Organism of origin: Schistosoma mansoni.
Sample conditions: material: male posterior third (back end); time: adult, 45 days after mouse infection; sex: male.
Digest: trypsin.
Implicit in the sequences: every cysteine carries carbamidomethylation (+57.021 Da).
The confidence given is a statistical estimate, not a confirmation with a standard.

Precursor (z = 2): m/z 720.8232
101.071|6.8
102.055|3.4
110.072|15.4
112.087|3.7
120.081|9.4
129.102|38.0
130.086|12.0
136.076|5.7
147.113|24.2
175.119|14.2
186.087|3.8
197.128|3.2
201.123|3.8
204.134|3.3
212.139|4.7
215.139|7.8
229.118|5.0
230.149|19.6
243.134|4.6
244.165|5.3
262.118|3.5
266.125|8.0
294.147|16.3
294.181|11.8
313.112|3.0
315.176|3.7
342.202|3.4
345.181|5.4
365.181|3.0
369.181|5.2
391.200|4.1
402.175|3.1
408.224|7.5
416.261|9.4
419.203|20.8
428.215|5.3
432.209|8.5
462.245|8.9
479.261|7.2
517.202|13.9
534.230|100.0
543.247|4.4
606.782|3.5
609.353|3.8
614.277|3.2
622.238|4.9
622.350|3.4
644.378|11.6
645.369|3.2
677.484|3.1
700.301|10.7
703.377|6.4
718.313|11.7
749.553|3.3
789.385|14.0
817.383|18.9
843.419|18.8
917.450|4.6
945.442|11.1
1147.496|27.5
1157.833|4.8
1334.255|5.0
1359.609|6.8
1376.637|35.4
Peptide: RFDDPSVQSDM[+15.9949]K, probability 99%
Formula: C59H93N17O23S; Theoretical neutral mass: 1439.6351 Da; Explained intensity: 60%; Bond coverage: 7 of 11; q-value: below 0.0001
Assignments: b4 (534.230) | y1-18 (129.102) | b10 (1147.496) | y1 (147.113) | b3 (419.203) | y2-64 (230.149) | b7 (817.383) | y8-64 (843.419) | y2 (294.147) | a7 (789.385) | b4-17 (517.202) | y1-17 (130.086) | b6 (718.313) | b8 (945.442) | b6-18 (700.301) | F immonium (120.081) | y4-64 (432.209) | Q immonium (101.071) | a8 (917.450) | R-17 immonium (112.087) | PSVQSD internal (614.277) | b3-17 (402.175)